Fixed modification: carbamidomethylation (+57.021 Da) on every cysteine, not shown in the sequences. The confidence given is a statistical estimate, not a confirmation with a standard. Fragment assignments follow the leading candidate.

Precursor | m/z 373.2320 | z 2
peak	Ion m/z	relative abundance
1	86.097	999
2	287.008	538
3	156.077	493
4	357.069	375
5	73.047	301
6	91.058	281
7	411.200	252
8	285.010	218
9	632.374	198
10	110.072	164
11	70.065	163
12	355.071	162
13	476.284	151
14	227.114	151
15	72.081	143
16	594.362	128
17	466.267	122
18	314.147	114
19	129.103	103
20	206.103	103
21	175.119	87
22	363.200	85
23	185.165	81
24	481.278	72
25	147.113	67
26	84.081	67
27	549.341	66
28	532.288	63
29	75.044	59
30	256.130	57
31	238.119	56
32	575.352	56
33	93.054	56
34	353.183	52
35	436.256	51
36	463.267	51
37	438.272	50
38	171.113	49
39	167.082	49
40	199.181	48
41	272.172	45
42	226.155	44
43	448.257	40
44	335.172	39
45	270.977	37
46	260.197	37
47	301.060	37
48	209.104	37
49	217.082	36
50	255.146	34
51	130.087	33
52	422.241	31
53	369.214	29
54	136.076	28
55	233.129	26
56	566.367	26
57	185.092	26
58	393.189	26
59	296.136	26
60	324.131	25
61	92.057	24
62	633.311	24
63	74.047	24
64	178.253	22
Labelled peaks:
175.119 → y1
363.200 → y3
476.284 → y4
575.352 → y5
632.374 → y6
171.113 → b2
72.081 → imm V
86.097 → imm L/I
Sequence: LGVLTSR
Estimated confidence: 98%
Competing matches: none close
Mods: none; Calculated monoisotopic mass: 744.4494 Da; Precursor mass error: +0.1 ppm; Share of listed intensity explained: 25%; Cleavages seen: 5 of 6; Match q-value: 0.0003; Observed mass: 744.449 Da

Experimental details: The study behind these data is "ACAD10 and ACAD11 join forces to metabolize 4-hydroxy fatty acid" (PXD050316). The sample was prepared from Homo sapiens. The sample: material: cell lysate affinity pull-down; extract: anti-HA pull-down. The protease used was trypsin. Mass spectrometer Orbitrap Fusion Lumos, fragmentation HCD.